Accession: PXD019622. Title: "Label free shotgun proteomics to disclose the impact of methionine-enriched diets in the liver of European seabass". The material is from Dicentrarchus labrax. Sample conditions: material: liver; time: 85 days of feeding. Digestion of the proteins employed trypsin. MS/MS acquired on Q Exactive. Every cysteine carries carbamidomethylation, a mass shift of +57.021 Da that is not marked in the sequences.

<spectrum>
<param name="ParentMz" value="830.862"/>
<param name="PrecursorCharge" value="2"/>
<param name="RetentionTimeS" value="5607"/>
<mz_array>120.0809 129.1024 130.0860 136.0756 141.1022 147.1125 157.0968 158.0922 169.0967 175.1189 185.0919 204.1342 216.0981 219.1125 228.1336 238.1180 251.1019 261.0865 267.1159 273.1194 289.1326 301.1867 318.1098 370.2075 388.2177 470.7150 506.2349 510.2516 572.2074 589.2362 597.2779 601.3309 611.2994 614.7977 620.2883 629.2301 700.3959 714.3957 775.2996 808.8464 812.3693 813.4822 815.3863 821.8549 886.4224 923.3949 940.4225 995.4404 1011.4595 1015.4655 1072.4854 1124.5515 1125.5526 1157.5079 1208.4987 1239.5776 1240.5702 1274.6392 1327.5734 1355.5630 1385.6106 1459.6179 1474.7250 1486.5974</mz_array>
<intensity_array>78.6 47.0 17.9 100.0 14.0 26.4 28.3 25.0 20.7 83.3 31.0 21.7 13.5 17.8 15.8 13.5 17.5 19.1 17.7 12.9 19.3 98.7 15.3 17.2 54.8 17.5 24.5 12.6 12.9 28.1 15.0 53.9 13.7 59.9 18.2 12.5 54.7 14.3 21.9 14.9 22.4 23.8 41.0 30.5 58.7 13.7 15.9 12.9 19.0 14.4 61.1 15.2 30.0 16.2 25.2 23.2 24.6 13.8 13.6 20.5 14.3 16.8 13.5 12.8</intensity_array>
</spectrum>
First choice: YN[Ammonia-loss]GDRGEAGFTGFMR 0.70 / another sequence or form 0.30
Observed mass: 1659.709 Da
Matched peaks: 120.0809 [imm. F], 136.0756 [imm. Y], 158.0922 [y1-NH3], 175.1189 [y1], 261.0865 [b2], 289.1326 [y2-NH3], 318.1098 [b3], 510.2516 [y4], 572.2074 [b5-NH3], 589.2362 [b5], 611.2994 [y5], 614.7977 [y11++], 629.2301 [b6-NH3], 775.2996 [b7], 815.3863 [y7], 821.8549 [precursor-H2O++], 886.4224 [y8], 1015.4655 [y9], 1072.4854 [y10], 1208.4987 [b12], 1327.5734 [a13], 1355.5630 [b13], 1486.5974 [b14]